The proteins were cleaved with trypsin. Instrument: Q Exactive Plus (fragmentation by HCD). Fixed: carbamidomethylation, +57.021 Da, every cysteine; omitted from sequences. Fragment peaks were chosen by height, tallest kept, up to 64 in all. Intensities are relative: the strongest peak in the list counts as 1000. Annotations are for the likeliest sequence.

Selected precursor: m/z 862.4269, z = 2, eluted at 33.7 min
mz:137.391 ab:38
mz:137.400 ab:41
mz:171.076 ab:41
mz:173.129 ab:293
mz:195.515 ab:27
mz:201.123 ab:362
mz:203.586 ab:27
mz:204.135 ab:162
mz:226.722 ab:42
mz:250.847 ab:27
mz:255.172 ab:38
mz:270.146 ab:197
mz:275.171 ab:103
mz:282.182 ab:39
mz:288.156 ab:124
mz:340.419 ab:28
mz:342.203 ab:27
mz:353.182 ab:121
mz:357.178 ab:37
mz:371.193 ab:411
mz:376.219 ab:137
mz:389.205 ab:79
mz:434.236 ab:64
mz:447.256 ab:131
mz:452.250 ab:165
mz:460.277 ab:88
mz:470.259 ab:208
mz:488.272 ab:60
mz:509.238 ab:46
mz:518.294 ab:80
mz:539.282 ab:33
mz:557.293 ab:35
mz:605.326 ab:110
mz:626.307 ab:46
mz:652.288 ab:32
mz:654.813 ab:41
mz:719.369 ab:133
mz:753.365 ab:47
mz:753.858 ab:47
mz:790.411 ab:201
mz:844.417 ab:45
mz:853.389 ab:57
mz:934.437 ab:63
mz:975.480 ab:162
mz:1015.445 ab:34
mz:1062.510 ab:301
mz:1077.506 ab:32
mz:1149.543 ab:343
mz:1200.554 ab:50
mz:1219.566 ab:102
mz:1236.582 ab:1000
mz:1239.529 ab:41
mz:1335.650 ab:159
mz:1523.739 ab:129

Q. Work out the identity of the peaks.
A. 173.129 (a2) | 201.123 (b2) | 204.135 (y2) | 270.146 (b3-H2O) | 275.171 (y3) | 288.156 (b3) | 371.193 (b4-H2O) | 376.219 (y4) | 389.205 (b4) | 447.256 (y5) | 460.277 (a5) | 470.259 (b5-H2O) | 488.272 (b5) | 518.294 (y6) | 557.293 (b6-H2O) | 605.326 (y7) | 719.369 (y8) | 753.365 (y17-H2O(2+)) | 753.858 (y17-NH3(2+)) | 790.411 (y9) | 844.417 (y10-NH3) | 975.480 (y11) | 1062.510 (y12) | 1149.543 (y13) | 1219.566 (y14-NH3) | 1236.582 (y14) | 1335.650 (y15) | 1523.739 (y17)

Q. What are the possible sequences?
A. TVSTVSSSNAANSAATAGK (very strong)

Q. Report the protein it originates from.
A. Lst-4 (WBGene00106826, A0A2A6CBA1, Pristionchus pacificus), residues 631 to 649.

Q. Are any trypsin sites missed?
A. Count: 0.

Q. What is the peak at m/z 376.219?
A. The peak at m/z 376.219 is y4: the last 4 residues (TAGK), charge 1+.